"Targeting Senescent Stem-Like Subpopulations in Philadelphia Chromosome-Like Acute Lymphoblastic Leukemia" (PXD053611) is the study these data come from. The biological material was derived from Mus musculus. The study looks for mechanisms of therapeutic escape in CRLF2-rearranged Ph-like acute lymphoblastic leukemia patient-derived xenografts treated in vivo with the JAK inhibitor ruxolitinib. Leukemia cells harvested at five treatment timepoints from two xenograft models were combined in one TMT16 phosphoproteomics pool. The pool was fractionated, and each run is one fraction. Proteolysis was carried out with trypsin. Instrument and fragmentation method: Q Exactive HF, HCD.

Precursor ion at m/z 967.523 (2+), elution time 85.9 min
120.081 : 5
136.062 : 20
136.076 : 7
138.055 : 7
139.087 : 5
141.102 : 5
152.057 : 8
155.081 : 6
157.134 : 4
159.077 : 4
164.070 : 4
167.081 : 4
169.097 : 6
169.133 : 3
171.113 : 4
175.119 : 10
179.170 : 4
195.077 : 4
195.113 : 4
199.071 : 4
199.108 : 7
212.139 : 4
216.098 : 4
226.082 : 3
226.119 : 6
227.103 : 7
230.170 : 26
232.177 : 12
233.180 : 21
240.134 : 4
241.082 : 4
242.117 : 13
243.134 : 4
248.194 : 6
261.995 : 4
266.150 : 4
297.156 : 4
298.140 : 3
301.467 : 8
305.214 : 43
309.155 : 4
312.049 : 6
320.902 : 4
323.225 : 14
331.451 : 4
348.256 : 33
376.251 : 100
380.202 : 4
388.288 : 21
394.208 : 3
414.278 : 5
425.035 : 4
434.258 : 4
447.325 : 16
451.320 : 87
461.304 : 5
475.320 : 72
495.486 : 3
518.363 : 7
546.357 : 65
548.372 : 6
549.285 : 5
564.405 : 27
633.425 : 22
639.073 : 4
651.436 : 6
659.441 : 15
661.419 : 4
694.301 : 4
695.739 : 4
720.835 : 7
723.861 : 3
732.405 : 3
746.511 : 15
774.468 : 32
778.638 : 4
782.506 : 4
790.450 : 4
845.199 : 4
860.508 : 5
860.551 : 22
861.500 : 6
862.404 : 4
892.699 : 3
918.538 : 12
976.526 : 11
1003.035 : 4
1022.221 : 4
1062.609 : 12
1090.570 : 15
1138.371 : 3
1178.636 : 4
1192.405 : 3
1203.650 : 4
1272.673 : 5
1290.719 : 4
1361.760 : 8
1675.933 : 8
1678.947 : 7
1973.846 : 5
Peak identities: {"int VA": 171.11, "cleaved tag": 305.21, "a1": 348.26, "b1": 376.25, "a2": 447.33, "y1": 451.32, "b2": 475.32, "a3": 518.36, "b3": 546.36, "y2": 564.41, "y3-H3PO4": 633.43, "b4": 659.44, "y4-H3PO4": 746.51, "b5": 774.47, "y5-H3PO4": 860.55, "b6": 861.50, "p-H3PO4 2+": 918.54, "b7": 976.53, "y7-H3PO4": 1062.61, "b8": 1090.57, "b9": 1203.65, "b10-H3PO4": 1272.67, "y9-H3PO4": 1290.72, "y10-H3PO4": 1361.76}
Peptide: [+304.2071]-AVALDSDNIS[+79.9663]LK[+304.2071] 0.90
Modifications: a TMTpro tag on the N-terminus, phosphorylation on S10 and a TMTpro tag on K12
Formula: C69[13C]14H143N16[15N]4O29P
Share of listed intensity explained: 59%
Bonds covered: 11 of 11
From protein: Neuron navigator 1 (Nav1, Q8CH77)
Residues: 747-758
Organism: Mus musculus